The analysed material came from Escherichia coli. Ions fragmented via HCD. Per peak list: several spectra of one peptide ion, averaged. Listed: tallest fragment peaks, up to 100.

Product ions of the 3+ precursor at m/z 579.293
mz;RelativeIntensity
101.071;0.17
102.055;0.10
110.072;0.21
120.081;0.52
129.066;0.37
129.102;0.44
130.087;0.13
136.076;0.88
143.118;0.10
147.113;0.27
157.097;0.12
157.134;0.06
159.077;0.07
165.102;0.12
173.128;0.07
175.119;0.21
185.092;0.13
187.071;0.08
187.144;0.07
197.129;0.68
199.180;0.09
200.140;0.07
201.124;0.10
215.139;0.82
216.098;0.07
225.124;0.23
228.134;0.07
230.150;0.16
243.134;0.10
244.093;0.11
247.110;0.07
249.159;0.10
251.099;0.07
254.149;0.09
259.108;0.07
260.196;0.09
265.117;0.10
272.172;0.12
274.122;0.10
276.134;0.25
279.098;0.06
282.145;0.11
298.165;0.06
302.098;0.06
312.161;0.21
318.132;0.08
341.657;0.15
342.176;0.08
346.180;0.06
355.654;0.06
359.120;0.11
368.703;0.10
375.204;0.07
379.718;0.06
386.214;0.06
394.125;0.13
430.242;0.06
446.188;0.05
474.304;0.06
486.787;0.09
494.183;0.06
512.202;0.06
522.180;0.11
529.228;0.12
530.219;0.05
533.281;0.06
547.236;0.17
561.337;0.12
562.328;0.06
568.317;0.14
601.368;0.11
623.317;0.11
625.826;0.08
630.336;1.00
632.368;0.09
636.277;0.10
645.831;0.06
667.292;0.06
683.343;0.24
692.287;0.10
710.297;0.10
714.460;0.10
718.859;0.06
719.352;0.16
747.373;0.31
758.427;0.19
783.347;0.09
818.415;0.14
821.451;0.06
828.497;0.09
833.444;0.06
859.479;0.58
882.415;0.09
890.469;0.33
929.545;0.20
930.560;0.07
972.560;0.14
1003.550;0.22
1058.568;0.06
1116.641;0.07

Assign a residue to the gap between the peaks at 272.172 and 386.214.
Observed difference: 114.042. Matching residue: asparagine (N). Residue mass: 114.043.

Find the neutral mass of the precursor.
It comes to 1734.857 Da, via (m/z − 1.00728) × 3.

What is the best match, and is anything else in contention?
EIGADDYITKPFNPR, probability 0.99

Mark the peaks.
101.071 is internal GA-CO; 102.055 is a1; 120.081 is immonium F; 129.066 is internal GA; 136.076 is immonium Y; 159.077 is internal AD-CO; 175.119 is y1; 187.071 is internal AD; 215.139 is a2; 225.124 is b2-H2O; 230.150 is internal TK; 243.134 is b2; 244.093 is internal GAD; 251.099 is internal DY-CO; 272.172 is y2; 279.098 is internal DY; 282.145 is b3-H2O; 302.098 is internal ADD; 359.120 is internal GADD; 379.718 is y6++; 386.214 is y3; 394.125 is internal DDY; 430.242 is y7++; 486.787 is y8++; 533.281 is y4; 568.317 is y9++; 625.826 is y10++; 630.336 is y5; 683.343 is y11++; 718.859 is y12++; 747.373 is y13++; 758.427 is y6; 859.479 is y7; 972.560 is y8

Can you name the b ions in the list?
b2.

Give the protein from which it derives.
Aerobic respiration control protein ArcA (arcA, P0A9Q1), residues 94 to 108.